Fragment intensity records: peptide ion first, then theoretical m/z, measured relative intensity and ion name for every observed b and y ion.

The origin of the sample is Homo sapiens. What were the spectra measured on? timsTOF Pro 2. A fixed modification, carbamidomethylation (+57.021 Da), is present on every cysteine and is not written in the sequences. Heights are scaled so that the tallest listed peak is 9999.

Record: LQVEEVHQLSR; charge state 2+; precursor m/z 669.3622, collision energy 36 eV
242.150 / 4963 b2; 262.151 / 2263 y2; 341.218 / 2773 b3; 375.235 / 3430 y3; 470.261 / 1970 b4;
503.294 / 6279 y4; 599.304 / 2553 b5; 640.353 / 9999 y5; 698.372 / 1752 b6; 739.421 / 1606 y6;
868.464 / 7812 y7; 997.506 / 803 y8; 1096.575 / 6352 y9

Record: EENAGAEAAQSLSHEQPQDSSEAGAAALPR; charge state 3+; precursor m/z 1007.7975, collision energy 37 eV
272.172 / 4226 y2; 373.135 / 1031 b3; 385.256 / 2474 y3; 444.173 / 2474 b4; 456.293 / 4331 y4;
527.330 / 1340 y5; 572.231 / 4021 b6; 598.367 / 2370 y6; 655.389 / 4226 y7; 685.339 / 9896 y14 2+;
701.274 / 2370 b7; 726.426 / 1237 y8; 749.368 / 4433 y15 2+; 762.832 / 5156 b15 2+; 813.890 / 5053 y16 2+;
826.861 / 4331 b16 2+; 843.348 / 3093 b9; 882.419 / 4846 y17 2+; 925.935 / 4226 y18 2+; 939.417 / 4433 b18 2+;
982.477 / 3195 y19 2+; 1025.993 / 9999 y20 2+; 1029.532 / 3506 y11; 1144.559 / 4021 y12; 1161.059 / 3093 y23 2+;
1184.002 / 1134 b23 2+

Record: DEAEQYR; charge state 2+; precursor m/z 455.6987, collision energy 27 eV
245.077 / 2717 b2; 316.114 / 888 b3; 338.182 / 1030 y2; 466.241 / 1687 y3; 595.283 / 3659 y4;
666.321 / 9999 y5; 795.363 / 178 y6

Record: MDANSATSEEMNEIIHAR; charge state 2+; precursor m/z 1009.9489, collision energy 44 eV
246.156 / 7646 y2; 318.112 / 4509 b3; 383.215 / 9213 y3; 432.155 / 7841 b4; 496.299 / 9413 y4;
519.187 / 5292 b5; 590.224 / 7646 b6; 609.383 / 4509 y5; 691.272 / 6469 b7; 852.469 / 9999 y7;
907.346 / 7255 b9; 983.509 / 3332 y8; 1036.389 / 4314 b10

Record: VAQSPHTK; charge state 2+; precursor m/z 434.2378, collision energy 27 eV
299.171 / 8432 b3; 385.219 / 2353 y3; 482.272 / 9999 y4; 569.304 / 6860 y5; 697.363 / 5292 y6;
721.363 / 4707 b7; 768.400 / 5292 y7

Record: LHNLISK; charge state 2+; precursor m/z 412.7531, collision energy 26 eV
234.145 / 4746 y2; 251.150 / 3249 b2; 347.229 / 1815 y3; 365.193 / 9999 b3; 460.313 / 1783 y4;
478.277 / 4841 b4; 574.356 / 5634 y5; 591.361 / 1401 b5; 678.393 / 764 b6; 711.415 / 3313 y6